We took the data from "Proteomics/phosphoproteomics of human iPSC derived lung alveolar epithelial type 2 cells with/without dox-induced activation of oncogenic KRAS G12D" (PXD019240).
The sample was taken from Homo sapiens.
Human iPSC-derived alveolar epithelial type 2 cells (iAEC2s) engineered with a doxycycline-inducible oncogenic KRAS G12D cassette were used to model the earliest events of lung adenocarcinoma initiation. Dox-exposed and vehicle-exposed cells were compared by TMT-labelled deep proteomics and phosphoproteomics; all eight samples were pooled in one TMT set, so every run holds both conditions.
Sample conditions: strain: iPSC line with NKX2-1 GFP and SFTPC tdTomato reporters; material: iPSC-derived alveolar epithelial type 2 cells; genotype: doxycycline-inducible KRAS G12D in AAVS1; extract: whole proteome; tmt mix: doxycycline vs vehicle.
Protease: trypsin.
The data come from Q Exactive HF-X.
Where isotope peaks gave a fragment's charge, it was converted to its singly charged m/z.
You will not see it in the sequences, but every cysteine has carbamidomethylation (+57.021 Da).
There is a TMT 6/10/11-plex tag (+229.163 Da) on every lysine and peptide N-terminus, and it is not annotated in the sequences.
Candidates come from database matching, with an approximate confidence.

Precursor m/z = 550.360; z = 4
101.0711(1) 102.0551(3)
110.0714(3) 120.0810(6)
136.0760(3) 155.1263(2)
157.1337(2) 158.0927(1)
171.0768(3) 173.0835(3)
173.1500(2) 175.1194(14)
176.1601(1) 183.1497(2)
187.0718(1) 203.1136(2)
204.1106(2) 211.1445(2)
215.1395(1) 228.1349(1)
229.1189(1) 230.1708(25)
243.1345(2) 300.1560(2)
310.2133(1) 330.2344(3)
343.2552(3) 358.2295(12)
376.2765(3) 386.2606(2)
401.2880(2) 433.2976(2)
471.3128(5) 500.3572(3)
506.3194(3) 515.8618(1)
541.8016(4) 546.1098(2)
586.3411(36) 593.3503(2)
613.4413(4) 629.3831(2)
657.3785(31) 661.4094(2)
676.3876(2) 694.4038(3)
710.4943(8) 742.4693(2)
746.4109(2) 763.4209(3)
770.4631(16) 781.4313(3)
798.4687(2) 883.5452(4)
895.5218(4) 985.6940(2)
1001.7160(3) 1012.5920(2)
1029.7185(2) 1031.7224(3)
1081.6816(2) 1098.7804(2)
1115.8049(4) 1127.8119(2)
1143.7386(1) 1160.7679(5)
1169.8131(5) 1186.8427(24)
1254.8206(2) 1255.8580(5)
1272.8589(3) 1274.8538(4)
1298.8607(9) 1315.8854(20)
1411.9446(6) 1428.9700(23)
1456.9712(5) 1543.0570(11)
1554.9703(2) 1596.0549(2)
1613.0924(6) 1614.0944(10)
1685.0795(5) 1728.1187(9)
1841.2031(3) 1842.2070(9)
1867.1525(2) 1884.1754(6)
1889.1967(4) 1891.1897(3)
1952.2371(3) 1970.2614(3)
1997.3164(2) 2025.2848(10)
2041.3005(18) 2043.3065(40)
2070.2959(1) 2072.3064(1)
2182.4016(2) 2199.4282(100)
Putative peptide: QLDALLEALKLKR (0.99)
Modified residues: only the fixed ones; Molecular formula: C92[13C]12H183N22[15N]3O25; Calculated monoisotopic mass: 2197.4131 Da; Explained intensity: 44%; Bond coverage: 9 of 12; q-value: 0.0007; Protein: Laminin subunit beta-2 (LAMB2, P55268); Position in protein: 1662-1674; Observed mass: 2197.411 Da; Stretches of unproven order: L9-K12
Identified fragments: y1+ = 175.1194, y5+ = 1115.8049, y6+ = 1186.8427, y7+ = 1315.8854, y8+ = 1428.9700, y10+ = 1613.0924, y11+ = 1728.1187, y12+ = 1841.2031, b1+ = 358.2295, b2+ = 471.3128, b3+ = 586.3411, b4+ = 657.3785, b5+ = 770.4631, b6+ = 883.5452, b7+ = 1012.5920, y1-NH3+ = 158.0927, y4-NH3+ = 985.6940, y5-NH3+ = 1098.7804, y6-NH3+ = 1169.8131, y7-NH3+ = 1298.8607, y8-NH3+ = 1411.9446, y10-NH3+ = 1596.0549, a1+ = 330.2344, a4+ = 629.3831, a5+ = 742.4693, precursor-NH3++++ = 546.1098, internal-LDA = 300.1560, Imm-Q = 101.0711, Imm-E = 102.0551, tag ion = 230.1708, y10+ isotope = 1614.0944